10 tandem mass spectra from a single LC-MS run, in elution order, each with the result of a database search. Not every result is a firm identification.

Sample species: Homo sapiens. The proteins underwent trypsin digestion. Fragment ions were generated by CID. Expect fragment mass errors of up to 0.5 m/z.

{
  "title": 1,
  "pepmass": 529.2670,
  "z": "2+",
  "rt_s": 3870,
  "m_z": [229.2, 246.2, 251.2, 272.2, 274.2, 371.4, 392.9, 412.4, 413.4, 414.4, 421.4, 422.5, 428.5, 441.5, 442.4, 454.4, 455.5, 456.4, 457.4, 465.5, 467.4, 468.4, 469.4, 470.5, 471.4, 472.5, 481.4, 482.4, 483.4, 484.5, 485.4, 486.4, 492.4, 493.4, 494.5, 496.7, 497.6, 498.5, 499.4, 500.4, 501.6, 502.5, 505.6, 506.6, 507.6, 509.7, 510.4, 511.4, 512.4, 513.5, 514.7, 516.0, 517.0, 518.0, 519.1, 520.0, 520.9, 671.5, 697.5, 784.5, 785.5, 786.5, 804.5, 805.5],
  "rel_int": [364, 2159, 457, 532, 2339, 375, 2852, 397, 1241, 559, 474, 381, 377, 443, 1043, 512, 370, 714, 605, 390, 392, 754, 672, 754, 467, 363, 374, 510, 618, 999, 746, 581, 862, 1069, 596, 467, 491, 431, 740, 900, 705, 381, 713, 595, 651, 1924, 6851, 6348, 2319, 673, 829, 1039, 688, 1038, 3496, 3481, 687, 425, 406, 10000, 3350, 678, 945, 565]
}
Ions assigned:
* 784.5 = y7
* 785.5 = y7 isotope
* 392.9 = y7++
* 274.2 = b2
* 246.2 = a2
* 470.5 = b4
* 272.2 = y2
* 428.5 = y4
Interpretation: C(+71.04)VPVC(+57.02)GVPR, strong, 90%

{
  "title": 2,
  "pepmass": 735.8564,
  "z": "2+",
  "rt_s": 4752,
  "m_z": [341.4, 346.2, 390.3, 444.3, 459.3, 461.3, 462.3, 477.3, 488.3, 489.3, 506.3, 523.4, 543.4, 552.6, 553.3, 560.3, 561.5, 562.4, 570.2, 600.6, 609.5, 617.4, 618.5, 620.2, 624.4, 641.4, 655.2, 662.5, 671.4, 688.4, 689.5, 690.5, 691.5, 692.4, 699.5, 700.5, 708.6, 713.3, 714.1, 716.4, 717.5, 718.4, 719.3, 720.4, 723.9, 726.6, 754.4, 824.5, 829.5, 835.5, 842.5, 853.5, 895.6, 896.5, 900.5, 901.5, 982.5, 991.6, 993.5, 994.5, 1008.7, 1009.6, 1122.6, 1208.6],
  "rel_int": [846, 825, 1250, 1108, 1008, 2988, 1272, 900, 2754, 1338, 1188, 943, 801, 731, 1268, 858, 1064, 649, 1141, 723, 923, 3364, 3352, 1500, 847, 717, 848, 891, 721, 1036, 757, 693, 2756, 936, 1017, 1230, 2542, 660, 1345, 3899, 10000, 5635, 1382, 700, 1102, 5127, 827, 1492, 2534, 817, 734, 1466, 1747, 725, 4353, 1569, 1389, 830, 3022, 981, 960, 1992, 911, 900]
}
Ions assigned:
* 726.6 = p-H2O++
* 617.4 = b6-H2O
* 993.5 = y9
* 461.3 = y4
* 1009.6 = b9
* 462.3 = y4 isotope
* 390.3 = y3
* 506.3 = a5
* 444.3 = y4-NH3
* 688.4 = y6
* 459.3 = b4-H2O
* 994.5 = y9 isotope
* 1122.6 = y10
* 477.3 = b4
* 1208.6 = b11
* 560.3 = y5
* 991.6 = b9-H2O
* 835.5 = y7
* 543.4 = y5-NH3
* 671.4 = y6-NH3
Interpretation: SFLEGTM(+15.99)QVAQSR with an M+1 precursor, very strong, 99%

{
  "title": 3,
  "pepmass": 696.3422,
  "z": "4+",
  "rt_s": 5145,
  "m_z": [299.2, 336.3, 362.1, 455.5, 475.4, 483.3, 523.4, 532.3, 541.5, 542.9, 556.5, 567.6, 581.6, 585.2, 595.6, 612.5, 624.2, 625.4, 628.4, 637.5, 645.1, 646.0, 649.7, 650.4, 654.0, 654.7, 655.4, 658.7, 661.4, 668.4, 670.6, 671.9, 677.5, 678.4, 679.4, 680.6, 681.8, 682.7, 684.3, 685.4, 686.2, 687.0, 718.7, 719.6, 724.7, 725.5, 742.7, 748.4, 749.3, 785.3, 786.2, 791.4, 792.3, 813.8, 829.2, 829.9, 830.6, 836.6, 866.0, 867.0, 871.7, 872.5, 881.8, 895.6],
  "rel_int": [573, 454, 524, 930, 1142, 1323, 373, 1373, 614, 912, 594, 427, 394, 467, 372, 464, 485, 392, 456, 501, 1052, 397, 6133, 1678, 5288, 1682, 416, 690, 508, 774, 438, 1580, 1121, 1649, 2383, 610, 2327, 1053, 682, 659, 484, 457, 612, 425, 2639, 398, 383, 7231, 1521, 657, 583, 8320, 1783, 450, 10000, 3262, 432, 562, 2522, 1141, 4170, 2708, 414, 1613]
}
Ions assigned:
* 829.2 = y21+++
* 791.4 = y20+++
* 748.4 = y19+++
* 871.7 = y22+++
* 724.7 = y18+++
* 681.8 = y17+++
* 542.9 = y14+++
* 299.2 = b3
* 612.5 = b6
Interpretation: VAQLEAQC(+57.02)QEPC(+71.04)KDTVQIHDITGK, weak, 60%

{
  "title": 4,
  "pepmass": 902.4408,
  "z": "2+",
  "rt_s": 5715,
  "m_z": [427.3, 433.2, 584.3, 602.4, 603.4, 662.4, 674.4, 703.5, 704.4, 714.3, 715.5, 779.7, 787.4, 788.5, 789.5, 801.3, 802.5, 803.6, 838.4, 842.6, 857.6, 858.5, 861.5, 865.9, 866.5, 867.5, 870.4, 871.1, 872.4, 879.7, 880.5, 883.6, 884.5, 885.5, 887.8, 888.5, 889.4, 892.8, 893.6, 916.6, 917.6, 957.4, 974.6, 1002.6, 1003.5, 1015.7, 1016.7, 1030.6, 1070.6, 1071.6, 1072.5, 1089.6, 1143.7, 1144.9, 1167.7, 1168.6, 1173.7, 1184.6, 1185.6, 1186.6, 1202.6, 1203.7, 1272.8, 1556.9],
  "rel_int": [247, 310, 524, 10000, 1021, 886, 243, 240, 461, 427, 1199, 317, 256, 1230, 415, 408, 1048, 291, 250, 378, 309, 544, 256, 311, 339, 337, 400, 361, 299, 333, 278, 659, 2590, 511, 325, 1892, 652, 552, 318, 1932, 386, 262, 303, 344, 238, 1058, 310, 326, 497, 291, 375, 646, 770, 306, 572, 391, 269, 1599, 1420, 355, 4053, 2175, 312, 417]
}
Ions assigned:
* 602.4 = y6
* 1202.6 = b10
* 1203.7 = b10 isotope
* 916.6 = y9
* 888.5 = b7
* 1184.6 = b10-H2O
* 788.5 = y14++
* 715.5 = y7
* 1015.7 = y10
* 802.5 = y8
* 603.4 = y6 isotope
* 1143.7 = y11
* 889.4 = b7 isotope
* 1089.6 = b9
* 584.3 = y6-H2O
* 1556.9 = b14
* 870.4 = b7-H2O
* 917.6 = y9 isotope
* 1072.5 = b9-NH3
* 1002.6 = b8
* 1272.8 = y12
* 1016.7 = y10 isotope
* 1144.9 = y11 isotope
* 803.6 = y8 isotope
* 1003.5 = b8 isotope
Interpretation: DIC(+57.02)E(+14.02)EQVNSLPGSITK, moderate, 70%; DIC(+57.02)EE(+14.02)QVNSLPGSITK, very weak, 15%

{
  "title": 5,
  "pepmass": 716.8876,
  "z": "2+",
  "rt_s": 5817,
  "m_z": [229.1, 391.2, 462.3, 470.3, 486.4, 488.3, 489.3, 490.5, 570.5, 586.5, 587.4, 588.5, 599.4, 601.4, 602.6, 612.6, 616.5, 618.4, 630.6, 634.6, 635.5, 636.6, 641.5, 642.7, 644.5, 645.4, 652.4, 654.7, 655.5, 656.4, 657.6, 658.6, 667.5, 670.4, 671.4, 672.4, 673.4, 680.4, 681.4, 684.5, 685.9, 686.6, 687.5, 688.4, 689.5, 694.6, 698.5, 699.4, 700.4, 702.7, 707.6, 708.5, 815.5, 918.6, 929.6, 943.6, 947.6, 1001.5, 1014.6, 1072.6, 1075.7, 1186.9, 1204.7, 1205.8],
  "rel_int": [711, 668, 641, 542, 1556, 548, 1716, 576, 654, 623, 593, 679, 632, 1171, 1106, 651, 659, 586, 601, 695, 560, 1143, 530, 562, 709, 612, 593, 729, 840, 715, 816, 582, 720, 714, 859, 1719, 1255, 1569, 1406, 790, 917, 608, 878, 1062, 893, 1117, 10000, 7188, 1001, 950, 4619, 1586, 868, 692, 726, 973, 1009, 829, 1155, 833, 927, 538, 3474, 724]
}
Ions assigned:
* 707.6 = p-H2O++
* 1204.7 = b11
* 486.4 = y4
* 601.4 = b6-NH3
* 1014.6 = y9
* 947.6 = b9
* 943.6 = y8
* 1075.7 = b10
* 815.5 = y7
* 929.6 = b9-H2O
* 1205.8 = b11 isotope
* 391.2 = a4
* 462.3 = a5
* 599.4 = y5
* 618.4 = b6
Interpretation: FTAVAQTDLKEPL, very strong, 99%

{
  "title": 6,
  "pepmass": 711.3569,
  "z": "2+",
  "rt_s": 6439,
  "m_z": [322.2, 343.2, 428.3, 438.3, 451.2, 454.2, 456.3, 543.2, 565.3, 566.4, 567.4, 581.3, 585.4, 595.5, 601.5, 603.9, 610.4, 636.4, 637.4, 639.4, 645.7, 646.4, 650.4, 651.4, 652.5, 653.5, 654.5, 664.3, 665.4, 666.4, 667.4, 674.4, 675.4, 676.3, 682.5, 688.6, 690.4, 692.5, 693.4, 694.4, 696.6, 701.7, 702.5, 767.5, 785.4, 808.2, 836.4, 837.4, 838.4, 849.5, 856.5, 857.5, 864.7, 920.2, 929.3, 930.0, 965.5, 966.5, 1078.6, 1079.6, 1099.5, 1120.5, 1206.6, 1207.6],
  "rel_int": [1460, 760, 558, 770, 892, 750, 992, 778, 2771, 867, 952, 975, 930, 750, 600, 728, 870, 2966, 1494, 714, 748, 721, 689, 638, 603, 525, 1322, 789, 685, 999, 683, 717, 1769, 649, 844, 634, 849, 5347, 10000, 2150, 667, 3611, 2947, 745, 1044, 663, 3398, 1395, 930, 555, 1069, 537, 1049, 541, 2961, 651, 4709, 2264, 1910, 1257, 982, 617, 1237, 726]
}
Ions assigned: none made
Interpretation: not identified

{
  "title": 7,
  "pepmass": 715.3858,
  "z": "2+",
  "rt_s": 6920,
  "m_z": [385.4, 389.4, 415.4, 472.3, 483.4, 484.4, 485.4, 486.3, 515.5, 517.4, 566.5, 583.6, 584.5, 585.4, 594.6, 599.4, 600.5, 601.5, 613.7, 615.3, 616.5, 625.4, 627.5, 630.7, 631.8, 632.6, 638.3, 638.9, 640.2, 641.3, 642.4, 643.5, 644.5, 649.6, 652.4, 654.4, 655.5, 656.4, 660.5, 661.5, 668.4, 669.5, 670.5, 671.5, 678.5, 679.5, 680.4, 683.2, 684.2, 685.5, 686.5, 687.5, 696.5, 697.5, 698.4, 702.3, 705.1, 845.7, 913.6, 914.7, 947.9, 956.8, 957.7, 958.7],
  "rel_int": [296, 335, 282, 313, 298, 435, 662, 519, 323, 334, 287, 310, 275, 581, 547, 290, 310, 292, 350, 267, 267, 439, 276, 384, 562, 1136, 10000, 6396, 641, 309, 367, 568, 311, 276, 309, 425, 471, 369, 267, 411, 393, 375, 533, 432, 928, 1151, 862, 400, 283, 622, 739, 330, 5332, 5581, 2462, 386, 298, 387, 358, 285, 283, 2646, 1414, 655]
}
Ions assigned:
* 686.5 = b7
* 585.4 = b6
* 668.4 = b7-H2O
* 845.7 = y7
* 913.6 = b9
* 389.4 = y3
* 517.4 = y4
* 687.5 = b7 isotope
* 472.3 = b5
Interpretation: DADAVLTNLQTLR, very weak, 25%

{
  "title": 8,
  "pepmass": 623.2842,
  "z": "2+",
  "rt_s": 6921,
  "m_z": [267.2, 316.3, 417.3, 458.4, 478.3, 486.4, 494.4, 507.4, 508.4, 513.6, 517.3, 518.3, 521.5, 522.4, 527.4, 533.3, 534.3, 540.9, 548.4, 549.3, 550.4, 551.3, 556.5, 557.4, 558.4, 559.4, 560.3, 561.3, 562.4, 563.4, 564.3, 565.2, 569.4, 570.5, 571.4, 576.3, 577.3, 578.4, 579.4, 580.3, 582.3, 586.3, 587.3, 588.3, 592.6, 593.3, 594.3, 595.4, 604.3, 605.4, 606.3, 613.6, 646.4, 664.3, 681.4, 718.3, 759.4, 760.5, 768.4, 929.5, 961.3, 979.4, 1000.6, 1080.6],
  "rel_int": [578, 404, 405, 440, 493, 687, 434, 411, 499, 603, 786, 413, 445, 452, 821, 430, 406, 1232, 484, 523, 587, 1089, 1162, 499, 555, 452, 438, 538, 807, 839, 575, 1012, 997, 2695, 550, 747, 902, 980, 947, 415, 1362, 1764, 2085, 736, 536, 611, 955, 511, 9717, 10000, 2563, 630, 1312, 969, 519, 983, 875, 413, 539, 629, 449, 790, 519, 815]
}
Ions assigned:
* 582.3 = y5
* 646.4 = b6-H2O
* 565.2 = b5
* 664.3 = b6
* 1080.6 = b10
* 979.4 = b9
* 267.2 = y2
* 768.4 = y7
* 681.4 = y6
* 478.3 = b4
* 961.3 = b9-H2O
Interpretation: NYEASVDSLTF, strong, 85%

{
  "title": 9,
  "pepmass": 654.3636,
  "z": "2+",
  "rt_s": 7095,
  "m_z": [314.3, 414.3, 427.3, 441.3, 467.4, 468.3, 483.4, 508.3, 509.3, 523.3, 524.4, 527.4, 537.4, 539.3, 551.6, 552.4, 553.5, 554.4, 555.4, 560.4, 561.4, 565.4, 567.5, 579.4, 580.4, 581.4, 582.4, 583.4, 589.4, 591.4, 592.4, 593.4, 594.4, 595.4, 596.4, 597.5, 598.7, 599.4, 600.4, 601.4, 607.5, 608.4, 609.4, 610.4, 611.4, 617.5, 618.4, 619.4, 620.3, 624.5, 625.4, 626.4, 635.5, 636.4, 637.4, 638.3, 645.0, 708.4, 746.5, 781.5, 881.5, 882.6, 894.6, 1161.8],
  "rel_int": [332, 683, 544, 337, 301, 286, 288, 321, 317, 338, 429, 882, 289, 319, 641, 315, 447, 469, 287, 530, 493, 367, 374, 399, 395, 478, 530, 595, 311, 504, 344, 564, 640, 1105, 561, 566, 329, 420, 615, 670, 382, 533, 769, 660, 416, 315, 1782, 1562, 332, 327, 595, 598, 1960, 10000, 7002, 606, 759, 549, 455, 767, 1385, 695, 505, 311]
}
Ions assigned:
* 881.5 = y9
* 595.4 = b6
* 527.4 = y5
* 781.5 = b8
* 882.6 = y9 isotope
* 414.3 = y4
* 596.4 = b6 isotope
* 427.3 = b4
* 894.6 = b9
* 581.4 = y6-NH3
* 524.4 = b5
* 314.3 = b3
* 1161.8 = b12
Interpretation: LAELPADALGPLQ, strong, 90%

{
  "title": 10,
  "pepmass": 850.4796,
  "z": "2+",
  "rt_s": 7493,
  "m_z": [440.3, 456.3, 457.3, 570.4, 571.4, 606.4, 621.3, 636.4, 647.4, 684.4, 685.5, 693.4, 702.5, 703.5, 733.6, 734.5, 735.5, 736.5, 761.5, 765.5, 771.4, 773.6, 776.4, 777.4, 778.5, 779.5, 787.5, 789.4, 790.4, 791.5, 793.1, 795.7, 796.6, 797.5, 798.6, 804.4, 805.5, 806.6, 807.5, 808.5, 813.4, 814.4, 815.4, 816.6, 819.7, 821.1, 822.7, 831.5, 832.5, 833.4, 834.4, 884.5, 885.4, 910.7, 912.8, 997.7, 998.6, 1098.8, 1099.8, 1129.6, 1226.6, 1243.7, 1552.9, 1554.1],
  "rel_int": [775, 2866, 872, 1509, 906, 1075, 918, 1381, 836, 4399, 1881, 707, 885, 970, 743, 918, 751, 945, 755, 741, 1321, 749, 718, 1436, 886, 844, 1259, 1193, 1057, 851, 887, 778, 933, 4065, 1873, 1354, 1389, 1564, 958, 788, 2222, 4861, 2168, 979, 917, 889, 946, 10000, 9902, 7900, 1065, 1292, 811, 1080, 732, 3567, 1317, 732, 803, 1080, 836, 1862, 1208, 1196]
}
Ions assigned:
* 684.4 = y6
* 797.5 = y7
* 997.7 = y9
* 456.3 = y4
* 685.5 = y6 isotope
* 798.6 = y7 isotope
* 1243.7 = b12
* 570.4 = y5
* 771.4 = b8-H2O
* 998.6 = y9 isotope
* 884.5 = b9-H2O
* 1552.9 = b15
* 789.4 = b8
* 910.7 = y8
* 1129.6 = b11
* 702.5 = b7
* 457.3 = y4 isotope
* 1226.6 = b12-NH3
* 885.4 = b9-H2O isotope
* 761.5 = a8
* 1098.8 = y10
Interpretation: ESVLTATSILNNPIVK with an M+1 precursor, strong, 90%